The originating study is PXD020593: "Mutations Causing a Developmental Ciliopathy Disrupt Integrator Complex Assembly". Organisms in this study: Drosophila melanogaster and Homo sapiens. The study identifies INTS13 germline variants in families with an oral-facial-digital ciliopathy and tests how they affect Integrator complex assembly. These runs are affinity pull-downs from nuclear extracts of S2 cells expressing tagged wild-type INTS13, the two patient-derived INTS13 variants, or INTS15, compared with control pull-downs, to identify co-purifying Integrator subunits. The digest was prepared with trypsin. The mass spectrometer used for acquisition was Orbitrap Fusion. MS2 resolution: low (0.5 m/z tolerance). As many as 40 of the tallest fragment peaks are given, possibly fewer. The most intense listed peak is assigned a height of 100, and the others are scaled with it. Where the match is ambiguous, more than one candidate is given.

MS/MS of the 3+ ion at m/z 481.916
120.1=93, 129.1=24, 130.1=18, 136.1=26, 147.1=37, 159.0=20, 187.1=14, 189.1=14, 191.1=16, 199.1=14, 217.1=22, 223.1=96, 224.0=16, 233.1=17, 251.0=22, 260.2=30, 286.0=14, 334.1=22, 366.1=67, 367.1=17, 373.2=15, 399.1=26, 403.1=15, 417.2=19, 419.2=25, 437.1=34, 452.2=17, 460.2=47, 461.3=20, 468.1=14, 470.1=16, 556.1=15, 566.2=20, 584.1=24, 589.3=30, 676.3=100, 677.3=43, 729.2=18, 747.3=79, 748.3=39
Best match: SYDAFLASESLIK [0.99]
Mods: none
Molecular formula: C66H102N14O22
Theoretical neutral mass: 1442.7293 Da
Share of listed intensity explained: 72%
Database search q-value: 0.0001
Order not fixed by the main ion series: S1-Y2
Fragment matches: immonium F at 120.1, immonium Y at 136.1, y1 at 147.1, y3²⁺ at 187.1, a2 at 223.1, b2 at 251.0, y2 at 260.2, b3 at 366.1, b3 13C at 367.1, y3 at 373.2, b8-H2O²⁺ or b4-H2O at 419.2, b4 at 437.1, y4 at 460.2, y4 13C at 461.3, b5-H2O at 566.2, b5 at 584.1, y5 at 589.3, y6 at 676.3, y6 13C at 677.3, y7 at 747.3, y7 13C at 748.3